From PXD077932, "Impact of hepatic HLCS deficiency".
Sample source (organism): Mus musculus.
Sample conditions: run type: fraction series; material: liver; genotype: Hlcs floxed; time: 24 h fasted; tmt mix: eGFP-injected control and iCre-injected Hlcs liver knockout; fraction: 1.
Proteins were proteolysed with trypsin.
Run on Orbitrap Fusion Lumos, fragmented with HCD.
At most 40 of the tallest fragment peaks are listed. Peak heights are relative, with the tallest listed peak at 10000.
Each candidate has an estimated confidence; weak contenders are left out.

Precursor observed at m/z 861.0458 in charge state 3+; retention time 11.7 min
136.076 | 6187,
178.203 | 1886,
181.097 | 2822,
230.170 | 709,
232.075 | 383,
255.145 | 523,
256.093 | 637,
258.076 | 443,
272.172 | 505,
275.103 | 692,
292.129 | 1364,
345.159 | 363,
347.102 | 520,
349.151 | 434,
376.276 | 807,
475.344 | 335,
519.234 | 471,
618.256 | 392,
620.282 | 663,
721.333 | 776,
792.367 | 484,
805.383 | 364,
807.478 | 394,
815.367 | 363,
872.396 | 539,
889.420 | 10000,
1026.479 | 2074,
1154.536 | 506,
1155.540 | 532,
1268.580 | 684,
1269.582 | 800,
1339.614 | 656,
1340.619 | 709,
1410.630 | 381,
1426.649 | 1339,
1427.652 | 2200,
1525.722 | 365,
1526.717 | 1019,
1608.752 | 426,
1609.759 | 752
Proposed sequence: YQGTDC(+57.02)ALM(+15.99)VSANQHPATTC(+57.02)SPR
Confidence: 0.99
Modifications: carbamidomethylation on C6, oxidation on M9 and carbamidomethylation on C20
Formula: C104H165N33O38S3
Share of listed intensity explained: 78%
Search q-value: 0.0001
Protein match: 5-oxoprolinase (Oplah, Q8K010)
Taxon: Mus musculus
Measured neutral mass: 2580.116 Da
Ions assigned: y2 = 272.172; y4 = 519.234; y5 = 620.282; y6 = 721.333; y7 = 792.367; y8 = 889.420; y9 = 1026.479; y10 = 1154.536; y11 = 1268.580; y12 = 1339.614; y13 = 1426.649; y14 = 1525.722; b2 = 292.129; b3 = 349.151; y2-NH3 = 255.145; y8-NH3 = 872.396; y15-CH4SO = 1608.752; b2-NH3 = 275.103; internal C(+57.02)A = 232.075; internal C(+57.02)AL = 345.159; internal DC(+57.02)A = 347.102; internal PATTC(+57.02)S = 618.256; imm Y = 136.076; y10 13C = 1155.540; y11 13C = 1269.582; y12 13C = 1340.619; y13 13C = 1427.652; y15-CH4SO 13C = 1609.759